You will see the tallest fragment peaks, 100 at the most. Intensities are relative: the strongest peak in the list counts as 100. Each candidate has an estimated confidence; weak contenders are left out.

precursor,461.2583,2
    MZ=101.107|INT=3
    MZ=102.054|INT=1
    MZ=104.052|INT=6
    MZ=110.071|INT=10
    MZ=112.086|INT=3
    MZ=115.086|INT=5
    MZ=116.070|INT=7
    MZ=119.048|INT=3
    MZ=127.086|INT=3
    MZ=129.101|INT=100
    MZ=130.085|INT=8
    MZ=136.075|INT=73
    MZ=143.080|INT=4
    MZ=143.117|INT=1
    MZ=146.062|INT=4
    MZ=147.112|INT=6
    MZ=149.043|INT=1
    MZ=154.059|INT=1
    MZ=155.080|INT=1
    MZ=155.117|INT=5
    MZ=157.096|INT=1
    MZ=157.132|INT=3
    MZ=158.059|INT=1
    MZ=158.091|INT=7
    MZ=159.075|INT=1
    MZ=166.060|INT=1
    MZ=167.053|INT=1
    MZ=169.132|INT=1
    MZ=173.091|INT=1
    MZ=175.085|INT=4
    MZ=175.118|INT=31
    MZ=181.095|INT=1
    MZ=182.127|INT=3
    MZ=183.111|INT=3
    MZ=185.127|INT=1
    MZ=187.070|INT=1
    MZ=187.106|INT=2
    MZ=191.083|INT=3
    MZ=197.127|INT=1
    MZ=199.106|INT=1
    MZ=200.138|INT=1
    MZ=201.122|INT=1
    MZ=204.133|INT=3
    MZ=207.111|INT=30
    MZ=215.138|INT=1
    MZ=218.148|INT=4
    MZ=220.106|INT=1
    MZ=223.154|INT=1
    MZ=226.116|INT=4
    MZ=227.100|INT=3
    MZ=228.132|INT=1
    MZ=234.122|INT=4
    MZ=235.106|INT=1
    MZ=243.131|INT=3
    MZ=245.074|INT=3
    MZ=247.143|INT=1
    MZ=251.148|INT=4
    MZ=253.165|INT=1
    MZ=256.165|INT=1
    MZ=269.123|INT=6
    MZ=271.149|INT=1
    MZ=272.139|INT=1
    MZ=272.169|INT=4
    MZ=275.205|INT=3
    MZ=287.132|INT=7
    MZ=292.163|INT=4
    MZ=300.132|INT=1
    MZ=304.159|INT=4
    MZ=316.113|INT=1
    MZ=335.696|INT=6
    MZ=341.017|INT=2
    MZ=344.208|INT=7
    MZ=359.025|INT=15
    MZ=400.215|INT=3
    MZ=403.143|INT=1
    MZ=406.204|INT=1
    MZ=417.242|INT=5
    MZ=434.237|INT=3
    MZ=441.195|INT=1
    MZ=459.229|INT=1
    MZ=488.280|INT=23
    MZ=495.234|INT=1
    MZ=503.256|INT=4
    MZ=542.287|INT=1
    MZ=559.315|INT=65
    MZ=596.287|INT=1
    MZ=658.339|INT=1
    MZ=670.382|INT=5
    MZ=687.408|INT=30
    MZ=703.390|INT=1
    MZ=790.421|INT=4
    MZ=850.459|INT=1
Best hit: AYKAAIER (99%)
Chemical formula: C41H68N12O12
Monoisotopic mass: 920.5080 Da
Intensity explained: 55%
Protein: Probable cytosol aminopeptidase (pepA, Q9S2Q7)
Species: Streptomyces coelicolor
Precursor neutral mass: 920.502 Da
Order not fixed by the main ion series: A1-Y2
Labelled peaks: 175.118 = y1, 304.159 = y2, 417.242 = y3, 488.280 = y4, 559.315 = y5, 687.408 = y6, 344.208 = y6^2+, 235.106 = b2, 434.237 = b4, 158.091 = y1-NH3, 287.132 = y2-NH3, 400.215 = y3-NH3, 542.287 = y5-NH3, 670.382 = y6-NH3, 335.696 = y6-NH3^2+, 207.111 = a2, 115.086 = int. AA-CO, 143.080 = int. AA, 157.132 = int. AI-CO, 185.127 = int. AI, 200.138 = int. KA, 215.138 = int. IE-CO, 243.131 = int. IE, 256.165 = int. AAI, 292.163 = int. YK, 101.107 = Imm-K, 102.054 = Imm-E, 112.086 = Imm-R-NH3, 136.075 = Imm-Y

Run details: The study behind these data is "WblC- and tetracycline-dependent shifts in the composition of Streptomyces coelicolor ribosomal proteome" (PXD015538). The sample was prepared from Streptomyces coelicolor A3(2). Conditions of this sample: strain: A3(2); material: 70S ribosome fraction; genotype: wblC deletion mutant; treatment: tetracycline; dose: 0.25 µg/ml; time: 2 h. Cleavage enzyme: trypsin. Instrument and fragmentation method: Q Exactive, HCD.